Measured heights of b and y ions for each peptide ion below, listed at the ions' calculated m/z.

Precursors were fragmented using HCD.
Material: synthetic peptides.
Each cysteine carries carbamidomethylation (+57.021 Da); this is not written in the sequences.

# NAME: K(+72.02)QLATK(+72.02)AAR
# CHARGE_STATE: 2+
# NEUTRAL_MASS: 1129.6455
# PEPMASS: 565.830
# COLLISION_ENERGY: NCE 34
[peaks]
(175.119 90) [y(1)];(246.156 37) [y(2)];(317.193 82) [y(3)];(329.182 431) [b(2)];(442.266 137) [b(3)]
(517.309 67) [y(4)];(618.357 236) [y(5)];(689.394 518) [y(6)];(802.478 1000) [y(7)];(930.537 271) [y(8)]
$$$$

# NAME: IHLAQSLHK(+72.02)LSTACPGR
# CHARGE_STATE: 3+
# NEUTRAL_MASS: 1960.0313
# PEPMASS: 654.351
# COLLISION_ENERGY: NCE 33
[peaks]
(175.119 173) [y(1)];(251.150 1000) [b(2)];(329.193 148) [y(3)];(364.234 243) [b(3)];(435.271 42) [b(4)]
(450.756 25) [b(8)^2+];(550.814 218) [b(9)^2+];(563.330 48) [b(5)];(650.362 162) [b(6)];(763.446 42) [b(7)]
(816.930 30) [b(14)^2+];(900.505 53) [b(8)]
$$$$

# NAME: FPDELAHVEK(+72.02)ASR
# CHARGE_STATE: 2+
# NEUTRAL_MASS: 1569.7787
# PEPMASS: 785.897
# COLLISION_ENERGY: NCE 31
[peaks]
(175.119 1000) [y(1)];(245.128 122) [b(2)];(333.188 181) [y(3)];(360.155 101) [b(3)];(449.741 22) [y(7)^2+]
(489.198 99) [b(4)];(533.304 107) [y(4)];(602.282 131) [b(5)];(606.323 137) [y(10)^2+];(619.806 36) [b(10)^2+]
(662.347 146) [y(5)];(673.319 58) [b(6)];(712.362 92) [y(12)^2+];(761.415 142) [y(6)];(810.378 24) [b(7)]
(898.474 281) [y(7)];(909.446 38) [b(8)];(969.511 193) [y(8)];(1082.595 23) [y(9)];(1211.638 69) [y(10)]
(1238.605 65) [b(10)];(1309.642 27) [b(11)];(1326.665 133) [y(11)]
$$$$

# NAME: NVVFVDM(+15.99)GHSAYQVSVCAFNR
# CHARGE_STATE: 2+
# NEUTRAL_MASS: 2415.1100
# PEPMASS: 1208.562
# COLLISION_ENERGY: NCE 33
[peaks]
(175.119 1000) [y(1)];(214.119 596) [b(2)];(313.187 729) [b(3)];(559.324 347) [b(5)];(798.373 312) [y(14)^2+]
(1080.526 303) [y(9)]
$$$$